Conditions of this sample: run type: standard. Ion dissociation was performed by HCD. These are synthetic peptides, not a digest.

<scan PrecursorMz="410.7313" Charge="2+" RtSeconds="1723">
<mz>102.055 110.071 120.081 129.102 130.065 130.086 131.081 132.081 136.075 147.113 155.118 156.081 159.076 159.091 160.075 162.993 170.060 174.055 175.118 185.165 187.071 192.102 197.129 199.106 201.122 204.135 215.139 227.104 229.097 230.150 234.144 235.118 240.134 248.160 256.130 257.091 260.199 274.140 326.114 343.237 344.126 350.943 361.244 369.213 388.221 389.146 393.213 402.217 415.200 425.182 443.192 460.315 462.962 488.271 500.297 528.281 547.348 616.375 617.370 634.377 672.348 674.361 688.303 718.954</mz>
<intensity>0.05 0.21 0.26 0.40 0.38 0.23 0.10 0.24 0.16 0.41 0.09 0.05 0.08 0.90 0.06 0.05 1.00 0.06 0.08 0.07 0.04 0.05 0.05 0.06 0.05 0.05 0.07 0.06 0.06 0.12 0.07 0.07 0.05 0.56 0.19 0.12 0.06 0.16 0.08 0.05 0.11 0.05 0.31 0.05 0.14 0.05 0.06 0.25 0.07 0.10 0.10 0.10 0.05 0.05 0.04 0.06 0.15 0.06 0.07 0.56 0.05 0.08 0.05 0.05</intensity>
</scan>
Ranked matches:
1. WSSVLTK (confident, 99%)
Modified residues: none
Monoisotopic mass: 819.4491 Da
Mass error: -1.2 ppm
Cleavages seen: 6 of 6
Neutral mass: 819.448 Da
Stretches of unproven order: none
Labelled peaks:
ion	m/z
y(1)-H2O	129.102
y(1)-NH3	130.086
y(1)	147.113
immonium W	159.091
y(2)-H2O	230.150
y(2)	248.160
SSV-H2O internal	256.130
SSV internal	274.140
y(3)-H2O	343.237
y(3)	361.244
p-NH3^2	402.217
y(4)	460.315
y(5)	547.348
y(6)-H2O	616.375
y(6)	634.377
b(6)	674.361